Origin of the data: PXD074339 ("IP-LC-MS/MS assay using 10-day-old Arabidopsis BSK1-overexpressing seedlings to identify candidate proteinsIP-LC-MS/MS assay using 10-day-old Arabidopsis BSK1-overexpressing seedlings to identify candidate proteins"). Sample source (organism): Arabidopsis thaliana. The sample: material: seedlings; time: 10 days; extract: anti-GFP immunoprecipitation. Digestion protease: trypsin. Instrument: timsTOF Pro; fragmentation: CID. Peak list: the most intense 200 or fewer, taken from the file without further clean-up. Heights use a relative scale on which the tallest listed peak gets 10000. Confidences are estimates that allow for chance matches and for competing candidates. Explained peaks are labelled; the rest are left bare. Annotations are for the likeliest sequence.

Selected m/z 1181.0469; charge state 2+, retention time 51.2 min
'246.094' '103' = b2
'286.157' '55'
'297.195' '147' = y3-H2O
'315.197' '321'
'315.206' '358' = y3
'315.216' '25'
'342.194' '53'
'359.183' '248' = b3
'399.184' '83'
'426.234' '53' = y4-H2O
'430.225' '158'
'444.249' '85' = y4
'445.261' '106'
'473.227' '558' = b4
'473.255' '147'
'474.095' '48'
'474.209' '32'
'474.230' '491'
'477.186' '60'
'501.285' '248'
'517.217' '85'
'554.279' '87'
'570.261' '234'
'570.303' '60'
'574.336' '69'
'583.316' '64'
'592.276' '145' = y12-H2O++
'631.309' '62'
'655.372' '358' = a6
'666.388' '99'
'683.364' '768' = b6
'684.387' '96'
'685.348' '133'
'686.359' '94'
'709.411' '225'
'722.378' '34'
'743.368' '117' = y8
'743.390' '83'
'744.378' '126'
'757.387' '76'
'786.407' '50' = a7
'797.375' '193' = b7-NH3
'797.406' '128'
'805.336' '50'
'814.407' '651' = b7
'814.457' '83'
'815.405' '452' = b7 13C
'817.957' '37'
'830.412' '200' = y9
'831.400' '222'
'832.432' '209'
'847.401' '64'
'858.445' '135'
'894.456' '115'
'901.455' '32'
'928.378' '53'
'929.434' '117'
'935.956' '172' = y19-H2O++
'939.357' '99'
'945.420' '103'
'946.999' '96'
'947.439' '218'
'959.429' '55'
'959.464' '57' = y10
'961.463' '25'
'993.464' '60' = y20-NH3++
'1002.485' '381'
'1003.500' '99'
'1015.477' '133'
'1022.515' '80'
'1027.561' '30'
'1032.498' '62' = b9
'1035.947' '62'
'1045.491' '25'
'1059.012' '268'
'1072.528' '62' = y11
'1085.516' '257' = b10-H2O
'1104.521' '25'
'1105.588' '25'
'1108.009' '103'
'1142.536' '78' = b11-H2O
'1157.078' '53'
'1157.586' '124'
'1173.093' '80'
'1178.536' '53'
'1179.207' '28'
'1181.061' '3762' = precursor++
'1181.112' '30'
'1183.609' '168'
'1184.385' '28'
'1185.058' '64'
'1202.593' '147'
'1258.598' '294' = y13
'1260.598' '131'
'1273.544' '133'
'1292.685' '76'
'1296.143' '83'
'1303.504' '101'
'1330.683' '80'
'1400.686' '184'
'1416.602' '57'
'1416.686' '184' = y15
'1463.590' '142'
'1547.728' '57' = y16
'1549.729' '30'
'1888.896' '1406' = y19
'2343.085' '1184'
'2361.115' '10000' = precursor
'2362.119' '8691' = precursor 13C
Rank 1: [Carbamidomethyl]-MGINPIMMSAGELESGNAGEPAK
Probability: 0.30
Alternatives: M[Carbamidomethyl]GINPIMMSAGELESGNAGEPAK (prob. 0.05)
The fragments leave the site open.